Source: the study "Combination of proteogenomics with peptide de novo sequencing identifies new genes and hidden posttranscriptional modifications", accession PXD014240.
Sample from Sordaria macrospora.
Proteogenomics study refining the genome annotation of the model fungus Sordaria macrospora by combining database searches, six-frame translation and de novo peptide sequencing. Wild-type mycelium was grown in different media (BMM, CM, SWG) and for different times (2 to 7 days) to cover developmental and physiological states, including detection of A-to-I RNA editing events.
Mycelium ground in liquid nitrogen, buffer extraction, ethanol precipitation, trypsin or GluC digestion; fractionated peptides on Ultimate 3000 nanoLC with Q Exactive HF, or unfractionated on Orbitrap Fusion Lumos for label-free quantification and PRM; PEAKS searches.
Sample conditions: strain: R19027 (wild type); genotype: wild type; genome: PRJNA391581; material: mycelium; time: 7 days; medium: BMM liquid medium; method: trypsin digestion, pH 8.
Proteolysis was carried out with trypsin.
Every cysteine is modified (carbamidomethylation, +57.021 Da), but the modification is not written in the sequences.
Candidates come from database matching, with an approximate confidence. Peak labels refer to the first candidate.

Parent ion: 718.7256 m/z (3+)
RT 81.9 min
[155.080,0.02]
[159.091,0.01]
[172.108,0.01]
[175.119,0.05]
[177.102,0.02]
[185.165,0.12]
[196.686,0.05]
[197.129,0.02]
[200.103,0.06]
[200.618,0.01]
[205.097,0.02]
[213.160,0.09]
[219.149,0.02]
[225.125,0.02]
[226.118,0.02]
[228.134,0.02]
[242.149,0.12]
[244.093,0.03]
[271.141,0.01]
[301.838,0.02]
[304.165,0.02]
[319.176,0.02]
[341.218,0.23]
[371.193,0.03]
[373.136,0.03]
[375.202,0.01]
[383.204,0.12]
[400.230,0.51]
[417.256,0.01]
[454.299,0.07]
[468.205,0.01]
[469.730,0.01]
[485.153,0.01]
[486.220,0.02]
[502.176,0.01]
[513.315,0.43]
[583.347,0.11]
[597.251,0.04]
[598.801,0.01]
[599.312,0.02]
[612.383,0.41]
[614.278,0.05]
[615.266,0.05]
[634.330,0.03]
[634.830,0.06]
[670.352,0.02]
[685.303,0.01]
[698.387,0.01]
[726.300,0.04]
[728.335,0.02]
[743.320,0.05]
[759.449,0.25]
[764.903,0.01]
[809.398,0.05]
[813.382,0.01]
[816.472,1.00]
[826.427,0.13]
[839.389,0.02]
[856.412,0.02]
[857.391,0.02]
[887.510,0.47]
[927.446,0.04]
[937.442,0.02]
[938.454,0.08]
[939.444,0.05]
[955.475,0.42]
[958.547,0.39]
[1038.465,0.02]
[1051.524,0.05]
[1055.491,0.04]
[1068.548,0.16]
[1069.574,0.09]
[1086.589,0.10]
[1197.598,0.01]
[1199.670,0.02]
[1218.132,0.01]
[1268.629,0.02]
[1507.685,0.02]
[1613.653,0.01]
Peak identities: y8 at 816.472, y4 at 400.230, y9 at 887.510, y5 at 513.315, b8 at 955.475, y6 at 612.383, y10 at 958.547, y7 at 759.449, b3 at 341.218, b9 at 1068.548, b7 at 826.427, y4-NH3 at 383.204, a2 at 185.165, internal QI at 242.149, b5 at 583.347, y11-NH3 at 1069.574, b2 at 213.160, b8-NH3 at 938.454, b4 at 454.299, internal QA at 200.103, b9-NH3 at 1051.524, y1 at 175.119, b7-NH3 at 809.398, internal QIE at 371.193, internal EN at 244.093, internal ENE at 373.136, internal GFV at 304.165, internal GF at 205.097, internal IENE at 486.220, internal VQ at 228.134, internal GF-CO at 177.102, internal PG at 155.080, internal PGA at 226.118, internal QA-CO at 172.108, y4²⁺ at 200.618, internal QAA at 271.141, internal ENEE at 502.176, internal AGFV at 375.202
Top hit: LVQIENEELQAAGFVLPGAR (0.99)
Modified residues: none; Precursor error: +3.2 ppm; Bond coverage: 15 of 19; Protein match: TeaA receptor TeaR (SMACR_02538, A0A8S8ZTT5); Location: 145-164; Organism: Sordaria macrospora; Order not fixed by the main ion series: L1-V2, N6-E7, P17-A19